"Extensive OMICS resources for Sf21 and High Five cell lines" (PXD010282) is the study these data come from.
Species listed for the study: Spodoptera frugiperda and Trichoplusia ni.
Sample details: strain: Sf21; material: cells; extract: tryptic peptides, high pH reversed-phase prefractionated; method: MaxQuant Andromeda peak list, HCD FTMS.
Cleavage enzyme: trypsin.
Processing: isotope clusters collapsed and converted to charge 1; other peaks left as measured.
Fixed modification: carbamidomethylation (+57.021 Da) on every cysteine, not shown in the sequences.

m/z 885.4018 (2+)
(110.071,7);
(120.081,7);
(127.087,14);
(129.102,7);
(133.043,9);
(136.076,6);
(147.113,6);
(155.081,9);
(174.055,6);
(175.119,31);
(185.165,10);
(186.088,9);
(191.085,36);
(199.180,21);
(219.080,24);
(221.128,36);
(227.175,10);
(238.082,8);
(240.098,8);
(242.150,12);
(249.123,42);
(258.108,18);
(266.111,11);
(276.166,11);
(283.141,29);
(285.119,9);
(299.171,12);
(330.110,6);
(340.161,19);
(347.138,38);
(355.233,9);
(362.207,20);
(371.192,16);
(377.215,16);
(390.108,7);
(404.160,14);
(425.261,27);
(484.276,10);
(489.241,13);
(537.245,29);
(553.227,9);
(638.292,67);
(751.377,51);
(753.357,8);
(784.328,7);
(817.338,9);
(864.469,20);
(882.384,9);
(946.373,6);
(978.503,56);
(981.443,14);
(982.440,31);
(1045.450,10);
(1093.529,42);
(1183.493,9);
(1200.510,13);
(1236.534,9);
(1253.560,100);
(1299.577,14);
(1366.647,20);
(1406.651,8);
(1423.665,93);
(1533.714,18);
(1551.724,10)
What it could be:
  M(+15.99)AQGLCDNLLTCTTR (0.99)
Modifications: oxidation on M1
Calculated monoisotopic mass: 1768.7906 Da
Precursor mass error: -0.9 ppm
Share of listed intensity explained: 64%
Backbone bonds with an ion: 12 of 14
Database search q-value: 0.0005
Source protein: Phosphopantothenoylcysteine decarboxylase (LOC118268828, A0A2H1WRW2)
Residues: 108-122
Fragment matches: 133.043: imm(C(cam)), 155.081: b2-CH4SO, 175.119: y1, 186.088: internal QG, 191.085: a2, 199.180: internal LL-CO, 219.080: b2, 227.175: internal LL, 276.166: y2, 283.141: b3-CH4SO, 299.171: internal QGL, 330.110: b3-NH3, 340.161: b4-CH4SO, 347.138: b3, 377.215: y3, 390.108: internal CDN, 404.160: b4, 537.245: y4, 638.292: y5, 751.377: y6, 978.503: y8, 1093.529: y9, 1236.534: y10-NH3, 1253.560: y10, 1366.647: y11, 1406.651: y12-NH3, 1423.665: y12, 1533.714: y13-H2O, 1551.724: y13